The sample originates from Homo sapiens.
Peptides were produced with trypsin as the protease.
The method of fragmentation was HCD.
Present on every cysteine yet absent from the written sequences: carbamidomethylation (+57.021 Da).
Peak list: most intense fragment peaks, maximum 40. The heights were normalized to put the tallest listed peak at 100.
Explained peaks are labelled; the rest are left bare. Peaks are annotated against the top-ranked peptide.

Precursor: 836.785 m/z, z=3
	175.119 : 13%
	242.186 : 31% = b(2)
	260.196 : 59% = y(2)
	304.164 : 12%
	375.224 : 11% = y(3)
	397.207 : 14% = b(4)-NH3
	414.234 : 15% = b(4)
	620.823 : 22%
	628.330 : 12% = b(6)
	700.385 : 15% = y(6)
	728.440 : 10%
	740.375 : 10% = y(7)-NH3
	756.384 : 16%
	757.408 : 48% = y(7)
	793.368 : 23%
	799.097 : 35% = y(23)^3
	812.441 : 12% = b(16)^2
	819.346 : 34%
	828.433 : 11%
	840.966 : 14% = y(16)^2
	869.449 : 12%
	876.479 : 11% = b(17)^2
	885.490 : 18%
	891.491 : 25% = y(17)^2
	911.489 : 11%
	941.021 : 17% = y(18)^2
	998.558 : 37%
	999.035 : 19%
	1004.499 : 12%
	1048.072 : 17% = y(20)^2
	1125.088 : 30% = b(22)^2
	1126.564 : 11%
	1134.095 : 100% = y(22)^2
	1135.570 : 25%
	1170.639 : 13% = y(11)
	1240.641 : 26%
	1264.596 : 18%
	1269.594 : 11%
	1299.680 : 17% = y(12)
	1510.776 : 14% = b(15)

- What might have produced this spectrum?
  IKGDVDVTGPKVEGDLKGPEVDLK - 99%